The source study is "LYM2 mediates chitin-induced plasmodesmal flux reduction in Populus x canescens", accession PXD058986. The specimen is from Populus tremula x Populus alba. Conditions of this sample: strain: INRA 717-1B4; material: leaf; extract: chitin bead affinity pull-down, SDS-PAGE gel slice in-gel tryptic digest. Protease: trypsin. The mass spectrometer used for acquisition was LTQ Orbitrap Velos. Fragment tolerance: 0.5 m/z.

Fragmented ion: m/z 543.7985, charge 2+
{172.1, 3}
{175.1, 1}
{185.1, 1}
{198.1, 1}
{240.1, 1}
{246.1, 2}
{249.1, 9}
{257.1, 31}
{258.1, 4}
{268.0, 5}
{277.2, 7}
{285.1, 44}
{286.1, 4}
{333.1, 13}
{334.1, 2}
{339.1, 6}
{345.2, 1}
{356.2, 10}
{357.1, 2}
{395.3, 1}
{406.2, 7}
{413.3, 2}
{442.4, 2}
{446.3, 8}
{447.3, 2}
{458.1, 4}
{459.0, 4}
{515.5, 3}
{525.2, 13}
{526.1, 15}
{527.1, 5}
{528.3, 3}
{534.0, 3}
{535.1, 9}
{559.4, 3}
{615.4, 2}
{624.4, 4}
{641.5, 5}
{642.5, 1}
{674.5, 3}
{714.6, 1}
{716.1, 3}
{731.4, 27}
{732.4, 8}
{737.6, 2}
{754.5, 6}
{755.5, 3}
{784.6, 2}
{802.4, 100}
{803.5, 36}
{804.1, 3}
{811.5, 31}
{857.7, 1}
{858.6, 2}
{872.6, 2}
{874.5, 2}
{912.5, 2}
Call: [+57.0215]-NLAGDIIGTR (favoured, 75%)
Labelled peaks: y8 (802.4), b2 (285.1), y8 13C (803.5), a2 (257.1), b8 (811.5), y7 (731.4), y3 (333.1), b3 (356.2), p-H2O 2+ (535.1), y7 13C (732.4), y4 (446.3), b3-NH3 (339.1), b7 (754.5), b6 (641.5), b6-NH3 (624.4), b5 (528.3), b1 (172.1), y5 (559.4), y6 (674.5), b7 13C (755.5), y4 13C (447.3), b7-NH3 (737.6), b4 (413.3), b3 13C (357.1), b9 (912.5), b6 13C (642.5), y1 (175.1)